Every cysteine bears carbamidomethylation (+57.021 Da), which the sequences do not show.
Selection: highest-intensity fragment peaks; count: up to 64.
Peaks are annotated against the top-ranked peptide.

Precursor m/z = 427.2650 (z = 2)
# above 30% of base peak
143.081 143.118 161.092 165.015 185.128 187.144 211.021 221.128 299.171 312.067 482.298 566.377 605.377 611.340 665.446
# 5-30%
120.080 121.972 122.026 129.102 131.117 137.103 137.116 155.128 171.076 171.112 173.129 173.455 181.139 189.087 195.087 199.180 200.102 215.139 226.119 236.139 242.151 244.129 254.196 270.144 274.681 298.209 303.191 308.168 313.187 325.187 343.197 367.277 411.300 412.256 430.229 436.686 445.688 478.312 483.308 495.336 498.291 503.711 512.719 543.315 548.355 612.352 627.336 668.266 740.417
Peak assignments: 155.128 is y1; 254.196 is y2; 367.277 is y3; 495.336 is y4; 566.377 is y5; 665.446 is y6; 189.087 is b2; 137.116 is y1-H2O; 478.312 is y4-NH3; 171.076 is b2-H2O; 270.144 is b3-H2O; 161.092 is a2; 299.171 is internal-VAQ; 313.187 is internal-AQL; 412.256 is internal-VAQL
Best hit: STVAQLVK[+8.0142]
ID confidence: very high
Alternatives: n/a
Modifications: a heavy SILAC label on K8
Precursor error: -0.7 ppm
Bond coverage: 6 of 7
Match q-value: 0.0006
Source protein: ATP synthase F(1) complex subunit alpha, mitochondrial (ATP5F1A, P25705)
Location: 254-261
Measured neutral mass: 852.515 Da
Stretches of unproven order: S1-T2

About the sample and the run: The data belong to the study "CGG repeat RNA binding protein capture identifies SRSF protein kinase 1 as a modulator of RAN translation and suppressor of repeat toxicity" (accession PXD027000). Organism(s): Homo sapiens. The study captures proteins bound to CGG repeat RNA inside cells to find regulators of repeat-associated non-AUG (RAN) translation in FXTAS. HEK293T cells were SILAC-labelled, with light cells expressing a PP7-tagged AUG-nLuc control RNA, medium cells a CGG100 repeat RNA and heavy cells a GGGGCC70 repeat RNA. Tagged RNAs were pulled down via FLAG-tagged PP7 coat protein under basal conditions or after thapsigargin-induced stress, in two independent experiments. Proteolysis was carried out with trypsin. Measured on Orbitrap Fusion (HCD).